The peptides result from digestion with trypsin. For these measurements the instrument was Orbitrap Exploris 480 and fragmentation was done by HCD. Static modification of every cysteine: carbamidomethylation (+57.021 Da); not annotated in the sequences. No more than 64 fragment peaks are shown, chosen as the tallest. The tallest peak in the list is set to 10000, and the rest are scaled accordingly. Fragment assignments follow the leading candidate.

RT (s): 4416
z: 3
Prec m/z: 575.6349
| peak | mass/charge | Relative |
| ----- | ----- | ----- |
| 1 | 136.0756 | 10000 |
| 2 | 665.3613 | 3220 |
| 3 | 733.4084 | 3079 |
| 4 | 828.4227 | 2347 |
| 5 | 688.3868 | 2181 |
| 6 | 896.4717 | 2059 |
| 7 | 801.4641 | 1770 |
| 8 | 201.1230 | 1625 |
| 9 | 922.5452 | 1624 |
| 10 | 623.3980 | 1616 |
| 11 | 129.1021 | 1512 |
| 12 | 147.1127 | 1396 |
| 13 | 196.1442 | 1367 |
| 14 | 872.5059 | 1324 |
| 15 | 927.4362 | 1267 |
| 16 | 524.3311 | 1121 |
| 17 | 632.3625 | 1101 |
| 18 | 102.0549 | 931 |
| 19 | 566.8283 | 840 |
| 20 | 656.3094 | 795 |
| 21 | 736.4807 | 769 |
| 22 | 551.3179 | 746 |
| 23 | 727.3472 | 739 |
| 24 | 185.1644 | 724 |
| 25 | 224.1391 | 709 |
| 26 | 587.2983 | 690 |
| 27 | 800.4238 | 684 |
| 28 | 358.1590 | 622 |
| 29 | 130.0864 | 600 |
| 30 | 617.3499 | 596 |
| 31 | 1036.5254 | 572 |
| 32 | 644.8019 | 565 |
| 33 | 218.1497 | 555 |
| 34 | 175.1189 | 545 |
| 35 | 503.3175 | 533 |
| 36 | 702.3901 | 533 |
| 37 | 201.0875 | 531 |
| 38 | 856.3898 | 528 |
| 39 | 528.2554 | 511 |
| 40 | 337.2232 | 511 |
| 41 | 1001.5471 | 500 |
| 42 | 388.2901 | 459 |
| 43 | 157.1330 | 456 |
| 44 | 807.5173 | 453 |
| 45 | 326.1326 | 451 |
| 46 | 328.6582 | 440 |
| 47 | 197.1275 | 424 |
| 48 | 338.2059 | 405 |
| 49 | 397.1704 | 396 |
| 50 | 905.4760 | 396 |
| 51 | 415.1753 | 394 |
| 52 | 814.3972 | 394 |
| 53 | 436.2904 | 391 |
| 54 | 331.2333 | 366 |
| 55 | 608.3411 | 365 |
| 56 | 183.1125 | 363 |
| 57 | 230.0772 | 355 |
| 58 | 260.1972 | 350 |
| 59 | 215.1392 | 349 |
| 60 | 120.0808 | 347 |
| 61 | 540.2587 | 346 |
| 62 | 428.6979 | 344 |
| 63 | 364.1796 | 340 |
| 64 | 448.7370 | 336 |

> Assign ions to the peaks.
102.0549 = immonium E, 129.1021 = y1-H2O, 130.0864 = y1-NH3, 136.0756 = immonium Y, 147.1127 = y1, 197.1275 = a2, 230.0772 = int(DGG), 260.1972 = y2, 338.2059 = b3, 388.2901 = y3, 448.7370 = y7^2, 503.3175 = y4, 587.2983 = y10^2, 632.3625 = y5, 644.8019 = y11^2, 733.4084 = y6, 896.4717 = y7

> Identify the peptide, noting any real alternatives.
[Gln->pyro-Glu]-QILVDGGYYTEDKLK
Confidence: fairly high
Runners-up: none found
Another precursor seems to contribute: QRNEQAEAIAEELVK (3+), giving 528.2554 = b4, 617.3499 = y5, 656.3094 = b5, 688.3868 = y6, 727.3472 = b6, 856.3898 = b7, 872.5059 = y8, 1001.5471 = y9